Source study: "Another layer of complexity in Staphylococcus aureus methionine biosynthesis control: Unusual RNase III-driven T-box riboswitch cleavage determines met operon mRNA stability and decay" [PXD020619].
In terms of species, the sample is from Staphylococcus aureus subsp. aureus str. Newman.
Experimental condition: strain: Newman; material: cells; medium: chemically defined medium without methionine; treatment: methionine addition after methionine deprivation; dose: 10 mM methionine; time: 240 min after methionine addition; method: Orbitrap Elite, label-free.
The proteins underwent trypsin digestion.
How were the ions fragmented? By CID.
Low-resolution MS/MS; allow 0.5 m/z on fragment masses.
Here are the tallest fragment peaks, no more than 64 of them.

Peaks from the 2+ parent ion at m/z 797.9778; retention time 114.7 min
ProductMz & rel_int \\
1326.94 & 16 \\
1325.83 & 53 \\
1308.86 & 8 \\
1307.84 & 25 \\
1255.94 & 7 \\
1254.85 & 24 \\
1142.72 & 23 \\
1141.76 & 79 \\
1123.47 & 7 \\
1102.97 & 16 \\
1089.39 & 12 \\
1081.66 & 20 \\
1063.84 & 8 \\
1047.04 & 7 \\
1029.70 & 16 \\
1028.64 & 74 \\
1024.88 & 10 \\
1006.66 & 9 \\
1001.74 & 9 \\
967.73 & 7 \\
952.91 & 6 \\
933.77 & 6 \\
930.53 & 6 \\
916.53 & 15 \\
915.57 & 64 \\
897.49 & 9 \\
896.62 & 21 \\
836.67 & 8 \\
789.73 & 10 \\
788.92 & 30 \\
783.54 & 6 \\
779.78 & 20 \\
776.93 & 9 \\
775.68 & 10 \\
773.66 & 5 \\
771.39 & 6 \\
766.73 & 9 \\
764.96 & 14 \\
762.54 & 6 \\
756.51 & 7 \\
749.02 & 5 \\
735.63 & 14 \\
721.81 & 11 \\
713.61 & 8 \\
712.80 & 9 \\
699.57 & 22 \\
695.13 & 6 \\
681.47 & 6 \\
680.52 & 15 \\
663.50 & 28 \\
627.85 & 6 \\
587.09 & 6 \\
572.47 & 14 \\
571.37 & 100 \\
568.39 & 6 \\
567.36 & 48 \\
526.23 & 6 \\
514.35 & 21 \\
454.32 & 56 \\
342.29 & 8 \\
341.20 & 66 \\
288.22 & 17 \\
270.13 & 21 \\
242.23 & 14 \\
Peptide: [Carbamidomethyl]-IVAILLDTKGPEIR (highly likely)
PTMs: carbamidomethylation on the N-terminus | Monoisotopic mass: 1593.9454 Da | Intensity explained: 76% | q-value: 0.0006 | Source protein: Pyruvate kinase (pyk, Q99TG5) | Location: 60-73 | Organism: Staphylococcus aureus | Neutral mass: 1593.941 Da
Ion assignments: y5 (571.37) | y10 (1141.76) | y9 (1028.64) | b3 (341.20) | y8 (915.57) | b4 (454.32) | y12 (1325.83) | b5 (567.36) | precursor-H2O²⁺ (788.92) | y12²⁺ or b6-NH3 (663.50) | b12 (1307.84) | y11 (1254.85) | y10 M+1 (1142.72) | y6 (699.57) | b8 (896.62) | y4 (514.35) | b2 (270.13) | b10 (1081.66) | y2 (288.22) | y12 M+1 (1326.94) | y9 M+1 (1029.70) | y8 M+1 (916.53) | b6 (680.52) | y5 M+1 (572.47) | a2 (242.23) | b9-H2O (1006.66) | b10-H2O (1063.84) | y11 M+1 (1255.94) | y7-NH3 (783.54) | y11²⁺ (627.85) | b5 M+1 (568.39)